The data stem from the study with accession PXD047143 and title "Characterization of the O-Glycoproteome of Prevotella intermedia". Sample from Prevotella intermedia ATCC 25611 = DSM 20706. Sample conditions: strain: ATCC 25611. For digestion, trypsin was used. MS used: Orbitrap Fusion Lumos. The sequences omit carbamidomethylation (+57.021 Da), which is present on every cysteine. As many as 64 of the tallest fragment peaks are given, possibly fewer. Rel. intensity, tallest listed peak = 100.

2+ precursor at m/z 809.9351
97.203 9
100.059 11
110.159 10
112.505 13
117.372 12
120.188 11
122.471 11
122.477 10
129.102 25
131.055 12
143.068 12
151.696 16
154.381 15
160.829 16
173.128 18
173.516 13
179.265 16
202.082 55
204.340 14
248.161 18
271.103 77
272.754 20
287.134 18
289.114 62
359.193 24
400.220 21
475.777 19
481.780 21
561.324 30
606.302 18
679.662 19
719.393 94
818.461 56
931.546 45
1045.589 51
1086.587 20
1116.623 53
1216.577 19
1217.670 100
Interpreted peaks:
y2+ +TK 248.161
y5+ +AIE 561.324
y7+ +GT 719.393
y8+ +V 818.461
y9+ +L 931.546
y10+ +N 1045.589
y11+ +A 1116.623
y12+ +T 1217.670
b2+ +SN 202.082
b3+ +S 289.114
y1-H2O+ 129.102
y3-H2O+ 359.193
b3-H2O+ 271.103
internal TAN 287.134
internal ITAN 400.220
Interpretation: SNSITANLVGTAIETK
Assignment confidence: near certain, 99%
Modified residues: none
Elemental formula: C68H119N19O26
Mass error: -1.1 ppm
Explained intensity: 67%
Bonds covered: 10 of 15
Residues whose order the peaks leave open: S1-N2, G10-T11, A12-E14, T15-K16